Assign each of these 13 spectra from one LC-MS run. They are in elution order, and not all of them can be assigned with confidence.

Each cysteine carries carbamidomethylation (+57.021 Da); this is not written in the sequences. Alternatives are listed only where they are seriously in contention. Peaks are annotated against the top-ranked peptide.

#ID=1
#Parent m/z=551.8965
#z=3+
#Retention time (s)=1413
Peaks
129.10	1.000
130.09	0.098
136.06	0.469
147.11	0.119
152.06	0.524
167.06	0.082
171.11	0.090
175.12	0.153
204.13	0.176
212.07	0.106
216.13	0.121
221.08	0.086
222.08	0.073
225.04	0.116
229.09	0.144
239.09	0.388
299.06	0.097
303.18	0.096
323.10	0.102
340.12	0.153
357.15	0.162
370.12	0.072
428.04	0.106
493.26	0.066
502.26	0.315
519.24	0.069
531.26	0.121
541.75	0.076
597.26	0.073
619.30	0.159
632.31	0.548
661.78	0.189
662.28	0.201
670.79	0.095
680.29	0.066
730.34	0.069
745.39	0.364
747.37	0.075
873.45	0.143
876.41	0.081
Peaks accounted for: 129.10 [y1-H2O], 204.13 [y2], 619.30 [y6], 216.13 [b2], 147.11 [y1], 130.09 [y1-NH3], 670.79 [y12-H3PO4 2+], 876.41 [y8], 541.75 [y10-H3PO4 2+], 747.37 [y7], 519.24 [prec-H3PO4 3+], 730.34 [y7-NH3], 680.29 [b6-H3PO4]
Plausible peptides:
- SKEES(ph)HEQSAEQGK - 98%

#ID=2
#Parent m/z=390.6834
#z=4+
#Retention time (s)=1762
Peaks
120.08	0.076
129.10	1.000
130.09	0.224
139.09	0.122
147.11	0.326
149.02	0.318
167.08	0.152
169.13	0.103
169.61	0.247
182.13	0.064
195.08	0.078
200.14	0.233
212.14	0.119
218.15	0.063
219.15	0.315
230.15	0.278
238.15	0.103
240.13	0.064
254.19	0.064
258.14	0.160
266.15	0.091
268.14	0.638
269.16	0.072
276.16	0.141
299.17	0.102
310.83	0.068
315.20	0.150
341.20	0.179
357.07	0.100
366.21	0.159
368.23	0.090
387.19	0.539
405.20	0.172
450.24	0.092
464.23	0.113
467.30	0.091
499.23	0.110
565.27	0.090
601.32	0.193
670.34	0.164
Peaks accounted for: 129.10 [y1-H2O], 387.19 [y3-H2O], 147.11 [y1], 200.14 [b2], 130.09 [y1-NH3], 601.32 [y5], 405.20 [y3], 670.34 [y6-H3PO4], 258.14 [y2-H2O], 366.21 [b4-H3PO4], 276.16 [y2], 499.23 [y8 2+], 450.24 [y8-H3PO4 2+], 269.16 [b3-H3PO4], 182.13 [b2-H2O]
Plausible peptides:
- AKS(ph)PVTKS(ph)PVEEK - 90%
- AKS(ph)PVT(ph)KSPVEEK - 10%

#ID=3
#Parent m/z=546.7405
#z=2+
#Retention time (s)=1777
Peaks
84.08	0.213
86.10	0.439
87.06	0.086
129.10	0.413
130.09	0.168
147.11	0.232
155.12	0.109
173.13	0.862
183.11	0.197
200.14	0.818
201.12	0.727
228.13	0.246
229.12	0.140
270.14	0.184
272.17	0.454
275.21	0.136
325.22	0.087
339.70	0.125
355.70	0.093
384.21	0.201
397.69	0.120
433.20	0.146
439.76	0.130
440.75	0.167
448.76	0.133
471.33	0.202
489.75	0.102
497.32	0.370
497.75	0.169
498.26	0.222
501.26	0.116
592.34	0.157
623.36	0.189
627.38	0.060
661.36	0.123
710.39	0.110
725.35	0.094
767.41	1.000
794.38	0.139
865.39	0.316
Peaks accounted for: 173.13 [a2], 201.12 [b2], 86.10 [imm. L/I], 129.10 [y1-H2O], 147.11 [y1], 84.08 [imm. K-NH3], 471.33 [y4], 183.11 [b2-H2O], 270.14 [b3-H3PO4], 497.75 [prec-H3PO4 2+], 130.09 [y1-NH3], 794.38 [y7-H3PO4], 275.21 [y2], 397.69 [y7-H3PO4 2+], 725.35 [y6], 325.22 [int. PVK], 627.38 [y6-H3PO4]
Plausible peptides:
- SLS(ph)SS(ph)PVKK - 65%
- SLS(ph)S(ph)SPVKK - 30%

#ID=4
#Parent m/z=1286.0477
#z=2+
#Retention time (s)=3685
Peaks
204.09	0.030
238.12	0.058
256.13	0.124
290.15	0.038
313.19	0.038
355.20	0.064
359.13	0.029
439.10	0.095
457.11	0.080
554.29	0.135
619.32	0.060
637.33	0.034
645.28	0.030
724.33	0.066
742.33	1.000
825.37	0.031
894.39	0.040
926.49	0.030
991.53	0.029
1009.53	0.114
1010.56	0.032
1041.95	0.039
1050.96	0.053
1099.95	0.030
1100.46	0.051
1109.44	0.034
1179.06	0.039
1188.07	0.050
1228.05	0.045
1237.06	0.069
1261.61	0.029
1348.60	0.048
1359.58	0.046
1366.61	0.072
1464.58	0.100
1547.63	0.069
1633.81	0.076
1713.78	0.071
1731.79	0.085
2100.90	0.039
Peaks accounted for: 742.33 [y6], 554.29 [int. PGSPSK], 256.13 [b3-H2O], 1009.53 [b11-H3PO4], 1464.58 [y12], 1731.79 [b17-H3PO4], 1366.61 [y12-H3PO4], 1237.06 [prec-H3PO4 2+], 1547.63 [y13-H3PO4], 724.33 [y6-H2O], 355.20 [b4-H2O], 1050.96 [y19-H3PO4 2+], 2100.90 [y19-H3PO4], 313.19 [int. PSK], 290.15 [y2], 1109.44 [y9], 825.37 [y7-H3PO4], 926.49 [b10], 1099.95 [y19 2+], 645.28 [y5]
Plausible peptides:
- ATTVPGSPSKT(ph)PEEVST(ph)PPEEDR - 85%
- other - 15%

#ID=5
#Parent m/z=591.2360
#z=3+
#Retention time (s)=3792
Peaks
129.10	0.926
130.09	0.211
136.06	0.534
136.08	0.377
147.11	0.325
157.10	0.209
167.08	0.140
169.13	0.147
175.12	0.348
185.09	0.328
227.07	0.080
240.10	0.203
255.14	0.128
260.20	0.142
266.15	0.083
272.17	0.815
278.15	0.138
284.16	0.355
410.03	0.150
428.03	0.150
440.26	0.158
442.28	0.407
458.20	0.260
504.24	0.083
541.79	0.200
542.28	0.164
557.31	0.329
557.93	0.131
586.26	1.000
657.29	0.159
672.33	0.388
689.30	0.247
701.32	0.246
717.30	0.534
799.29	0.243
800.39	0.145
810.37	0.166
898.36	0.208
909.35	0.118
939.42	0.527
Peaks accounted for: 586.26 [b6], 272.17 [y2], 717.30 [b7], 442.28 [y4], 672.33 [y6], 175.12 [y1], 557.31 [y5], 458.20 [b4], 689.30 [a7], 799.29 [b15 2+], 255.14 [y2-NH3]
Plausible peptides:
- RGEDAGMSS(ph)EDDGLPR - 55%
- RGEDAGMS(ph)SEDDGLPR - 45%

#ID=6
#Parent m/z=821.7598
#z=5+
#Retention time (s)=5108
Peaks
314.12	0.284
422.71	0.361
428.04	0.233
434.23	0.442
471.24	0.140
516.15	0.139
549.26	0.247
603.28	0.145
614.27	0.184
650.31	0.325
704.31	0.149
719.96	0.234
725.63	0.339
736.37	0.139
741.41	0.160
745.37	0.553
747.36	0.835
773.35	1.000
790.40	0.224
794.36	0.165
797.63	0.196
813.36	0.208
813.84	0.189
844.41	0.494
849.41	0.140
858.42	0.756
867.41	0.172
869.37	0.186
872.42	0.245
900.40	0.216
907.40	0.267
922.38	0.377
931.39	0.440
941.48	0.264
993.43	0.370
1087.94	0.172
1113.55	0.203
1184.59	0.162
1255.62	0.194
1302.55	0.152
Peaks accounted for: 747.36 [y7], 858.42 [y17-H3PO4 2+], 745.37 [y15-H3PO4 2+], 844.41 [y8], 434.23 [y4], 931.39 [b17 2+], 922.38 [b17-H2O 2+], 422.71 [y8 2+], 650.31 [y6], 907.40 [y17 2+], 549.26 [y5], 1113.55 [y11-H3PO4], 1255.62 [y13-H3PO4], 1087.94 [b20-H2O 2+], 794.36 [y15 2+], 1184.59 [y12-H3PO4], 603.28 [int. PEPHAA]
Plausible peptides:
- EETGHLM(ox)QAEDTSHHAAPM(ox)SVPEPHAATVS(ph)PPTDGTTR - 65%
- EETGHLM(ox)QAEDTSHHAAPM(ox)SVPEPHAAT(ph)VSPPTDGTTR - 25%

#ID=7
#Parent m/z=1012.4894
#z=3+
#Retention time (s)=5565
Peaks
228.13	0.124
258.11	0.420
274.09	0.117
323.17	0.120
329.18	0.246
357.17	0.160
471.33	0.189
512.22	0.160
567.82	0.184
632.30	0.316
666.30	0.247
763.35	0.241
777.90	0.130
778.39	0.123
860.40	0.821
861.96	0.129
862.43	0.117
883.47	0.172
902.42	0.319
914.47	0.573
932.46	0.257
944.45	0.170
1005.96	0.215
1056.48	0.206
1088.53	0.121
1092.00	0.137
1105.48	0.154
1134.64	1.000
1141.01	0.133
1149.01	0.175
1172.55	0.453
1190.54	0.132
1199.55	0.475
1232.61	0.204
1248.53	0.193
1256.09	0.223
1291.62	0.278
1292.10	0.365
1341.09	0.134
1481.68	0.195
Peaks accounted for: 1134.64 [b11-H3PO4], 860.40 [y8], 1172.55 [y11], 902.42 [y17 2+], 632.30 [int. PPQPPD], 932.46 [b17 2+], 666.30 [y6], 763.35 [y7], 1232.61 [b11], 1481.68 [y14], 567.82 [b11-H3PO4 2+], 883.47 [b17-H3PO4 2+], 944.45 [y18-NH3 2+], 512.22 [y4], 777.90 [b14 2+], 1088.53 [b20 2+], 323.17 [int. PPQ]
Plausible peptides:
- RRATLGPT(ph)PTTPPQPPDPSQPPPGPMQH - 50%
- RRATLGPTPTT(ph)PPQPPDPSQPPPGPMQH - 20%
- RRAT(ph)LGPTPTTPPQPPDPSQPPPGPMQH - 10%
- RRATLGPTPT(ph)TPPQPPDPSQPPPGPMQH - 5%

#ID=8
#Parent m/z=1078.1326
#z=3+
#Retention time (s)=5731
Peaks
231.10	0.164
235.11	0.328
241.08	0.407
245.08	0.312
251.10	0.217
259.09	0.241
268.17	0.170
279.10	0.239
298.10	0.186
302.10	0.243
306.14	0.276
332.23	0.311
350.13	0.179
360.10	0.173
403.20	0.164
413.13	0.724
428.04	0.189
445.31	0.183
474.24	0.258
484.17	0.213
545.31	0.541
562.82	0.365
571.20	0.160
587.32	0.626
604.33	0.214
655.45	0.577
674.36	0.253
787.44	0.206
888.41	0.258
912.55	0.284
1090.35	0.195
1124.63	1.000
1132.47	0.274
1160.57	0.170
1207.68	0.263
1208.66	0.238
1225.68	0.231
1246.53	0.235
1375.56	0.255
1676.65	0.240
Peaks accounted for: nothing assigned
Plausible peptides: unknown

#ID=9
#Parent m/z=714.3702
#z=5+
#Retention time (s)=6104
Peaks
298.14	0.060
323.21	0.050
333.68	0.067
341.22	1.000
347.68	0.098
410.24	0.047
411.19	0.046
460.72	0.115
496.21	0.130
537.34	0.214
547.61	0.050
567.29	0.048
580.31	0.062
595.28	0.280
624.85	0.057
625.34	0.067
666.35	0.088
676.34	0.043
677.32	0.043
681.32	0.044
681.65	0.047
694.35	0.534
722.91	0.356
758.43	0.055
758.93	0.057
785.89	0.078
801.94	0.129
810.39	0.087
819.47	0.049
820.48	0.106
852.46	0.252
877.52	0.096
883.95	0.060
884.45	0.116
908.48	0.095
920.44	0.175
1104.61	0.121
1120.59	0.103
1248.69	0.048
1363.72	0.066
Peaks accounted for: nothing assigned
Plausible peptides: unassigned

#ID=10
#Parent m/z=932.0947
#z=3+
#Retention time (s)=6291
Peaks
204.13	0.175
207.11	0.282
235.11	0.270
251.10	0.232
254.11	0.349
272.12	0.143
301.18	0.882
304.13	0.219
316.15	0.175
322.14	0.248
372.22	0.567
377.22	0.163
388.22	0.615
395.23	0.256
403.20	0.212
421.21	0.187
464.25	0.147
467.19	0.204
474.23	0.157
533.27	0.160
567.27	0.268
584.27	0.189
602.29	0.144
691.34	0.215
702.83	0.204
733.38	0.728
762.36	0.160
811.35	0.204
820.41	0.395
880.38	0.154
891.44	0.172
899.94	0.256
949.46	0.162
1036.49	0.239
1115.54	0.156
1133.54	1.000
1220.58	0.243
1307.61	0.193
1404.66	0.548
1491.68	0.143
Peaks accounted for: 1133.54 [y11], 301.18 [y3], 733.38 [y7], 388.22 [y4], 1404.66 [y14], 820.41 [y8], 254.11 [int. SPS-H2O], 207.11 [a2], 235.11 [b2], 567.27 [y11 2+], 899.94 [y18 2+], 395.23 [int. PPLS], 322.14 [b3], 1220.58 [y12], 1036.49 [y10], 251.10 [int. YS], 304.13 [b3-H2O], 467.19 [b4-H2O], 811.35 [b8-H2O], 702.83 [y14 2+], 1307.61 [y13], 584.27 [b5], 421.21 [int. SYVA], 204.13 [y2], 891.44 [y18-NH3 2+], 949.46 [y9], 1491.68 [y15], 272.12 [int. SPS]
Plausible peptides:
- AYSYVASSS(ph)PPLSPSSPSESPTFSPGK - 40%
- AYSYVAS(ph)SSPPLSPSSPSESPTFSPGK - 30%
- AYSYVASS(ph)SPPLSPSSPSESPTFSPGK - 20%

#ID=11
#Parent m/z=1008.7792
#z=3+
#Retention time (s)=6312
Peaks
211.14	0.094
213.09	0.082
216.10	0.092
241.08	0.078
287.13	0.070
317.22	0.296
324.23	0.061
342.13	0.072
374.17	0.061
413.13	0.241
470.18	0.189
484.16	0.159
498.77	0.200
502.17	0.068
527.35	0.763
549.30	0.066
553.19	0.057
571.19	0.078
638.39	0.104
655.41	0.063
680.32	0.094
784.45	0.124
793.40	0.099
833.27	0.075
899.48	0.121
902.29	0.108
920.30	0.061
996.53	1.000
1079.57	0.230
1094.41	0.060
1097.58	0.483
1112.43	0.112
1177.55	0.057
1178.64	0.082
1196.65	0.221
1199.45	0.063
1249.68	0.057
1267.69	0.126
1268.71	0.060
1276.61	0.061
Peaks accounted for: 996.53 [y9], 527.35 [y5], 1097.58 [y10], 317.22 [y3], 413.13 [b4-H2O], 1079.57 [y10-H2O], 1196.65 [y11], 498.77 [y9 2+], 470.18 [int. PDEQ], 484.16 [b5-H2O], 1267.69 [y12], 784.45 [y7], 899.48 [y8], 1112.43 [b11-H2O], 902.29 [b9-H2O], 638.39 [y6-NH3], 211.14 [int. PL], 680.32 [int. PDEQPI], 216.10 [int. SQ], 1178.64 [y11-H2O], 213.09 [int. PD], 241.08 [b2-H2O], 571.19 [b6-H2O], 833.27 [b8], 342.13 [int. PDE], 287.13 [int. SQA], 502.17 [b5], 549.30 [y10 2+], 655.41 [y6], 1199.45 [b12-H2O], 920.30 [b9], 324.23 [int. PIL], 1249.68 [y12-H2O]
Plausible peptides:
- EEGDASEDSPLSSAS(ph)SQAVTPDEQPILGK - 20%
- EEGDASEDS(ph)PLSSASSQAVTPDEQPILGK - 20%
- EEGDASEDSPLS(ph)SASSQAVTPDEQPILGK - 15%
- EEGDASEDSPLSSASS(ph)QAVTPDEQPILGK - 15%
- other - 30%

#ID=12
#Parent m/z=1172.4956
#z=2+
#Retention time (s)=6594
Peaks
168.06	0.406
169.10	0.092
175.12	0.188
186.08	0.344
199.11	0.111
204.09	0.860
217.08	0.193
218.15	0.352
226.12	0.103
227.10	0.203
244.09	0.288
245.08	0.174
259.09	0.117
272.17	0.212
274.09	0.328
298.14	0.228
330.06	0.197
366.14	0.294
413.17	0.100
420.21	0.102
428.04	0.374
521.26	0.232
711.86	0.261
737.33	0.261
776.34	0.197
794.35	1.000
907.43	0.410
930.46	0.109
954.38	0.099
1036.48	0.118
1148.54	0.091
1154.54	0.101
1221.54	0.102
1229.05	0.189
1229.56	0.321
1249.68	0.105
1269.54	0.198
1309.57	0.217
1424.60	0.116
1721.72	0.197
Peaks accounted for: nothing assigned
Plausible peptides: unidentified

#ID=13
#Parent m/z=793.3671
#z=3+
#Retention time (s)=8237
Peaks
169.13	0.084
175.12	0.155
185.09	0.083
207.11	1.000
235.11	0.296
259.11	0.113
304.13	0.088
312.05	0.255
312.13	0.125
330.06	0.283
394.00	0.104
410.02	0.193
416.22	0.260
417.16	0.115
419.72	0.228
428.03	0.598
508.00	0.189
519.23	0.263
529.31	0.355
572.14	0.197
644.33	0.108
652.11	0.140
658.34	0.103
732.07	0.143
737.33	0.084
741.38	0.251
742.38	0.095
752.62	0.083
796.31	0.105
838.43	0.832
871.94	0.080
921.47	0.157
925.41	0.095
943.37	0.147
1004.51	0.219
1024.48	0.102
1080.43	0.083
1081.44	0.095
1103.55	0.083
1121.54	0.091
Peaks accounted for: 207.11 [a2], 838.43 [y8], 529.31 [y5], 235.11 [b2], 416.22 [y4], 741.38 [y7], 419.72 [y8 2+], 921.47 [y9-H3PO4], 175.12 [y1], 644.33 [y6], 304.13 [b3-H2O]
Plausible peptides:
- SFSTGADLGHWVTT(ph)PPDIPGSR - 75%
- SFSTGADLGHWVT(ph)TPPDIPGSR - 5%
- other - 20%
Protein: Mitochondrial outer membrane protein SLC25A46 (SLC25A46, I0FL96)
Species: Macaca mulatta

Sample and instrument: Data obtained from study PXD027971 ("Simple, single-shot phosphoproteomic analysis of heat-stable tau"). Organisms in this study: Macaca mulatta and Rattus norvegicus. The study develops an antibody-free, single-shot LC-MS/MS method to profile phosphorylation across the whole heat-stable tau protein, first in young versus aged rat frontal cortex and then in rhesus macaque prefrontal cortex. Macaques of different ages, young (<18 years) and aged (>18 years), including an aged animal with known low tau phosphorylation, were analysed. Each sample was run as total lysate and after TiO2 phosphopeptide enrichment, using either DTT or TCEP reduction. Conditions of this sample: material: dorsolateral prefrontal cortex; time: 28.6 years of age; age group: aged; extract: heat-stable fraction, TiO2 phosphopeptide enrichment. Digestion protease: trypsin. Spectra from Q Exactive.